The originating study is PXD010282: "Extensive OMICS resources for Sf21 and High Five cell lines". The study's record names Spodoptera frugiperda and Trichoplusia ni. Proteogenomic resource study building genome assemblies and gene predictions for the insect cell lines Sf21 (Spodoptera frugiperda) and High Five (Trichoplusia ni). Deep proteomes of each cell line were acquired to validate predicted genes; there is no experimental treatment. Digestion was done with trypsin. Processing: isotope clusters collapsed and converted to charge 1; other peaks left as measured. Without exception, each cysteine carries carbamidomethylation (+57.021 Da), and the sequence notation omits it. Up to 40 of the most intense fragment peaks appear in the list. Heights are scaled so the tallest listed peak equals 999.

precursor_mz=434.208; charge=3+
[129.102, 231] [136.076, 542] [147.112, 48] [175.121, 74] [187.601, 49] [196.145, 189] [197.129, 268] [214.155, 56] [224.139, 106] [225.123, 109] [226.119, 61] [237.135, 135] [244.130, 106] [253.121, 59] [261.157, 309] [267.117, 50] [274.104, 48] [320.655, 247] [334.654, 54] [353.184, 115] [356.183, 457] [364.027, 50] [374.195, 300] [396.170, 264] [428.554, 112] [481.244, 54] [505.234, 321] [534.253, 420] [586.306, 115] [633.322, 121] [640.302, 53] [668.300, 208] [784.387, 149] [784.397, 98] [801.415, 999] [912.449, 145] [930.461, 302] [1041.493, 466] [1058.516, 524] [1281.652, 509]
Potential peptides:
1. HVHMYVTGDNK (99%)
Mods: none | Formula: C56H85N17O17S | Bond coverage: 7 of 10 | Taxon: Trichoplusia ni | Precursor neutral mass: 1299.602 Da | Order not shown by the fragments: H1-V2, T7-D9
Explained peaks:
y1-H2O 129.10
imm(Y) 136.08
y1 147.11
b3²⁺ 187.60
b2 237.14
y2-NH3 244.13
b4²⁺ 253.12
y2 261.16
internal-TGD 274.10
b5²⁺ 334.65
b3-H2O 356.18
b3 374.20
b4 505.23
y5 534.25
y6 633.32
a5 640.30
b5 668.30